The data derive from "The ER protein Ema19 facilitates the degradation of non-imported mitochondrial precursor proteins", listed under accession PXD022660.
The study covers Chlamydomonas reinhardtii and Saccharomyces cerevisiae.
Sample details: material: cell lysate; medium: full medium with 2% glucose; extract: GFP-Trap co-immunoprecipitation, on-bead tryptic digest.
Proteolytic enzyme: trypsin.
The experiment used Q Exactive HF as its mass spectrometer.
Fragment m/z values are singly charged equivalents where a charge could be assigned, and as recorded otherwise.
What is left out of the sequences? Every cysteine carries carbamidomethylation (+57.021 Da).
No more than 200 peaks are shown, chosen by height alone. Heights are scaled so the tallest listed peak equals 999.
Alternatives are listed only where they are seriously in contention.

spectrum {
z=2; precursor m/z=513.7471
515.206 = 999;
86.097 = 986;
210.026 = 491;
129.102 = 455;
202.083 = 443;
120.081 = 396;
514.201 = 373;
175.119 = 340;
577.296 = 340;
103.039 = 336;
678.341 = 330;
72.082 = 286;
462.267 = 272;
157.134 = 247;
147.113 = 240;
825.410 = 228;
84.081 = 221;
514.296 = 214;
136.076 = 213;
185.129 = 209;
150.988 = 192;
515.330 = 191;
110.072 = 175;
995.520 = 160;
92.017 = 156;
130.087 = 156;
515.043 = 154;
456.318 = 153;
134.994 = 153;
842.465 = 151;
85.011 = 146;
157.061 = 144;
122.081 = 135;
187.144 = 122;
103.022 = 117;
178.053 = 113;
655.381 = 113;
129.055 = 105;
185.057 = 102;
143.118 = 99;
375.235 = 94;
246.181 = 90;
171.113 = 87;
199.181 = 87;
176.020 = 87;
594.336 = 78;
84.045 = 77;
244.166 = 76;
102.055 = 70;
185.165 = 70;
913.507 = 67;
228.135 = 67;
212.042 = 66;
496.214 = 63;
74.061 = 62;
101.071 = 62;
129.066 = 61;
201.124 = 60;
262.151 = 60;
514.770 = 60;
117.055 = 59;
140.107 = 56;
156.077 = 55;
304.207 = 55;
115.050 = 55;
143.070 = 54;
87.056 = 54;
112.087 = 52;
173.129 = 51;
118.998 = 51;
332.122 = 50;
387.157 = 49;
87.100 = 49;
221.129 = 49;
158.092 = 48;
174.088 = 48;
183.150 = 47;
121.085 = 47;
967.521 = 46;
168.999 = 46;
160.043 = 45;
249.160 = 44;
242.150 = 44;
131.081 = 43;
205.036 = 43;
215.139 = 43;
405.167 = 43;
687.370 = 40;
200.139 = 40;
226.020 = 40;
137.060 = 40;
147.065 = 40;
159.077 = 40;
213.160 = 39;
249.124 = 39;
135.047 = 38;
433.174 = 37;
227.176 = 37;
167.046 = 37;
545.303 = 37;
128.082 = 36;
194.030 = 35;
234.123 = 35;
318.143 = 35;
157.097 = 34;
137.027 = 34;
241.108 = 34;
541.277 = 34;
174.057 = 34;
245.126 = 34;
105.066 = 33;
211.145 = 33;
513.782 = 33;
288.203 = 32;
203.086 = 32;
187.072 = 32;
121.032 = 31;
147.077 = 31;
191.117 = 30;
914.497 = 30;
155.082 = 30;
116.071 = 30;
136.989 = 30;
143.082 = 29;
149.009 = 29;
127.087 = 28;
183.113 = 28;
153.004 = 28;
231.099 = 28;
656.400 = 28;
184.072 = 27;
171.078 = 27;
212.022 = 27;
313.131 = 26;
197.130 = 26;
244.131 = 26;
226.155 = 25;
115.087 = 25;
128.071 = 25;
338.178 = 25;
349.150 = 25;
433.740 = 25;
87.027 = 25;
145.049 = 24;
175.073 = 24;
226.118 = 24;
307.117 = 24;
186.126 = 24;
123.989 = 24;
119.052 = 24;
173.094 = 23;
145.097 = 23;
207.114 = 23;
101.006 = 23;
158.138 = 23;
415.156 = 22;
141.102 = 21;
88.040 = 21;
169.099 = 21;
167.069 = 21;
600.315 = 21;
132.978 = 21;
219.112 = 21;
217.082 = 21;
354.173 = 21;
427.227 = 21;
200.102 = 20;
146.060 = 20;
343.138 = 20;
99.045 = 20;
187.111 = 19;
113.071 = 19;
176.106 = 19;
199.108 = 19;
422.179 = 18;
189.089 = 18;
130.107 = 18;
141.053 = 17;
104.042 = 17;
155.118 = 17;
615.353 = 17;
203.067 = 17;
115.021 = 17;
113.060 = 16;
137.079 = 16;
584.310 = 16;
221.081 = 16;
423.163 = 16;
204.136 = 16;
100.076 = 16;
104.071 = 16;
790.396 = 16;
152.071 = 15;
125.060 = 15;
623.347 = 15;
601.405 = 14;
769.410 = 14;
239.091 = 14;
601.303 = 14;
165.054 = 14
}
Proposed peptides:
1. SNFTDSLSR | very strong
PTMs: none | Error: +1.8 ppm | Matched intensity: 26% | Backbone bonds with an ion: 7 of 8 | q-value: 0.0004 | Protein match: Protein MAM3 (MAM3, Q12296) | Taxon: Saccharomyces cerevisiae | Order taken from the database: S1-N2
Peak annotations: 74.061 -> imm(T), 86.097 -> imm(L/I), 87.056 -> imm(N), 87.100 -> imm(L/I) 13C, 88.040 -> imm(D), 112.087 -> imm(R-NH3), 120.081 -> imm(F), 121.085 -> imm(F) 13C, 158.092 -> y1-NH3, 174.088 -> a2, 175.119 -> y1, 184.072 -> b2-H2O, 185.057 -> b2-NH3, 202.083 -> b2, 203.086 -> b2 13C, 245.126 -> y2-NH3, 262.151 -> y2, 332.122 -> b3-NH3, 349.150 -> b3, 375.235 -> y3, 433.174 -> b4-NH3, 462.267 -> y4, 577.296 -> y5, 678.341 -> y6, 825.410 -> y7